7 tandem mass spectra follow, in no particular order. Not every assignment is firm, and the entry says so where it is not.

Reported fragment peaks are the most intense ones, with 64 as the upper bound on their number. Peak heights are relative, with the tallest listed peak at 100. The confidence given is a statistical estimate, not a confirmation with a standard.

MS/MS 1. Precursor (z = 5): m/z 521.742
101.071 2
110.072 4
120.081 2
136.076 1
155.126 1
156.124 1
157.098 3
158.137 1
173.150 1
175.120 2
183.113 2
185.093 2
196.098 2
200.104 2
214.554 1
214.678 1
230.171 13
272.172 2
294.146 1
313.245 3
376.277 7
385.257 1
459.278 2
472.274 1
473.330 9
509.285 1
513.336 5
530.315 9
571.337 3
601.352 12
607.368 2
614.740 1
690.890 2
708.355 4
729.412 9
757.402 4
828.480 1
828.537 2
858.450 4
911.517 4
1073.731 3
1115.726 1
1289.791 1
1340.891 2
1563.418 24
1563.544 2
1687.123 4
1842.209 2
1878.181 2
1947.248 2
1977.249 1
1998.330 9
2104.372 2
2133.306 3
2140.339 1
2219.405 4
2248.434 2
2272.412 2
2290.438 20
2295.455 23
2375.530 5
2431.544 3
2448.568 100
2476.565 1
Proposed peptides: unidentified

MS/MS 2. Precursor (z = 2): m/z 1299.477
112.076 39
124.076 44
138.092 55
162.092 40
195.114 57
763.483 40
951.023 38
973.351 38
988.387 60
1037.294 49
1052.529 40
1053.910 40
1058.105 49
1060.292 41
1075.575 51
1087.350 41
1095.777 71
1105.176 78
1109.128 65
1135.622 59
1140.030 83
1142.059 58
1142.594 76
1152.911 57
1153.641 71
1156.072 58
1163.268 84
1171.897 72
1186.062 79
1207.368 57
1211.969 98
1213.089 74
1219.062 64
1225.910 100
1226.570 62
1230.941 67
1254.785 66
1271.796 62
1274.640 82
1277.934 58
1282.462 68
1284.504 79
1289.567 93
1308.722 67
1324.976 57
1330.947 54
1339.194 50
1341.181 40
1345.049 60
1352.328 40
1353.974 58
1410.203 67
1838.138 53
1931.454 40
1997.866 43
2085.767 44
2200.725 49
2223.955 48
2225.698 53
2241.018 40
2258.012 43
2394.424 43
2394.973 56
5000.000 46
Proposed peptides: no confident match

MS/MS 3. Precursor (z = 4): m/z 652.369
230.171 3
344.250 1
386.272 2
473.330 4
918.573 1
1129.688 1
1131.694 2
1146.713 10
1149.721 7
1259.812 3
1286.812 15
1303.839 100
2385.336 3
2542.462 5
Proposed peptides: none found

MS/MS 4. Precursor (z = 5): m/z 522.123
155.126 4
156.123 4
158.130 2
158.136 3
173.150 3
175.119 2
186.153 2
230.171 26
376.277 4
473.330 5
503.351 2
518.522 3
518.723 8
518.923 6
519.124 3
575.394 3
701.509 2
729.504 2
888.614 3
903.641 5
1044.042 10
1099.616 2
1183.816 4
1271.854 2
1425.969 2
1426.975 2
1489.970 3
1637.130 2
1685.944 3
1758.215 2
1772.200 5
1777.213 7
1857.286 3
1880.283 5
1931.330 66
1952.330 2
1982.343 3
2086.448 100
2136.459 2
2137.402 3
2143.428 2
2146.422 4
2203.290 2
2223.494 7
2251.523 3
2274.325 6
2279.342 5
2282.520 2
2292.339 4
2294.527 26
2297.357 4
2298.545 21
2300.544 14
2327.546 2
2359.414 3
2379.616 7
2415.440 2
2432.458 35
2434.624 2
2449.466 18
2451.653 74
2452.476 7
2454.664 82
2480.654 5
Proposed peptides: unknown

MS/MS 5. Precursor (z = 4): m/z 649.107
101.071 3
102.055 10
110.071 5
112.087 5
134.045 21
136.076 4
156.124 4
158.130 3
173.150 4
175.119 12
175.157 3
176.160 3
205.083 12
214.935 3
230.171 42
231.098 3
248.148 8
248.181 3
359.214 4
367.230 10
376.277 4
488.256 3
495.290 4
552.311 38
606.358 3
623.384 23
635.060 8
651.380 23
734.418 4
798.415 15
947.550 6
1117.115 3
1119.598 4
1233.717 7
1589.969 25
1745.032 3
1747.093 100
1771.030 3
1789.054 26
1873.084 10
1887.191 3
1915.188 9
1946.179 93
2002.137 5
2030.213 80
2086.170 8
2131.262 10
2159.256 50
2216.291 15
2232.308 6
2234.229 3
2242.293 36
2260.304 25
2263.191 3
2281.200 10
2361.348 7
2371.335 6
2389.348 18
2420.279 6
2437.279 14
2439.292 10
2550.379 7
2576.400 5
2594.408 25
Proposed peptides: unidentified

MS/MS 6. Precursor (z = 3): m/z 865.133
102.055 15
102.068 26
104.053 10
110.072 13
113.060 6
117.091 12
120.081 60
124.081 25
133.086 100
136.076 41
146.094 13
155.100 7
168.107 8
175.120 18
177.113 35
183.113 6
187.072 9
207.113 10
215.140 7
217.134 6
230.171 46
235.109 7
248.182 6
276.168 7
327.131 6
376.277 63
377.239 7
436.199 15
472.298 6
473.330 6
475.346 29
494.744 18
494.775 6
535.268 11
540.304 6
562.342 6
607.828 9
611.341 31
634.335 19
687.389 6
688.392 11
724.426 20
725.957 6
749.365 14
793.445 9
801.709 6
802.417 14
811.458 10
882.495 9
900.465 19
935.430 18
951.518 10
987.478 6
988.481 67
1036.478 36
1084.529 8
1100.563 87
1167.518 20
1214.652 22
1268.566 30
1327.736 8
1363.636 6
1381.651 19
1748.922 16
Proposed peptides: unknown

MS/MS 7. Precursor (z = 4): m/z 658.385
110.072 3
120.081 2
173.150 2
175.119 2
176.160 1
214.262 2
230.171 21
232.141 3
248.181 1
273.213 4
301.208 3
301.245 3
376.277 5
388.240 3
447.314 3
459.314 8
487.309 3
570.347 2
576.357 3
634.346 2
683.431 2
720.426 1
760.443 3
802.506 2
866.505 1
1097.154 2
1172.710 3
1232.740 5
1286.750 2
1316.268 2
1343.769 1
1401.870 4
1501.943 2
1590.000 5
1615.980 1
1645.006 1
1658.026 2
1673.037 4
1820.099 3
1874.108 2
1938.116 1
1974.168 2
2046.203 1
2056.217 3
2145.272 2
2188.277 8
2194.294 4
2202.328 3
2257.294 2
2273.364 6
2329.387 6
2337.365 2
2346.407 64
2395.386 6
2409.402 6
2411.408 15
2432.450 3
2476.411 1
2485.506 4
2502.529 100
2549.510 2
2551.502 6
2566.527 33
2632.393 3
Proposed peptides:
- [+229.1629]-ASVM[+15.9949]LFM[+15.9949]K[+229.1629]GNK[+229.1629]QEAK[+229.1629], probability 90%
Modifications: a TMT 6/10/11-plex tag on the N-terminus, oxidation on M4, oxidation on M7, a TMT 6/10/11-plex tag on K8, a TMT 6/10/11-plex tag on K11 and a TMT 6/10/11-plex tag on K15; Elemental formula: C105[13C]16H204N24[15N]4O31S2; Calculated mass: 2629.5107 Da; Matched intensity: 19%; Protein match: Glutaredoxin-3 (GLRX3, O76003); Position in protein: 246-260
Interpreted peaks: [(230.17, "cleaved tag"), (459.31, "a3"), (1590.00, "y8"), (376.28, "y1"), (1232.74, "y7"), (273.21, "a1"), (1673.04, "y9-CH4SO"), (487.31, "b3"), (301.21, "b1"), (447.31, "y2"), (1820.10, "y10-CH4SO"), (388.24, "b2"), (576.36, "y3"), (120.08, "imm(F)"), (683.43, "b5-CH4SO"), (570.35, "b4-CH4SO"), (634.35, "b4")]

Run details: The sample was taken from Homo sapiens. Proteins were subjected to digestion with trypsin. The data come from Q Exactive HF-X. Processing: isotope clusters collapsed and converted to charge 1; other peaks left as measured.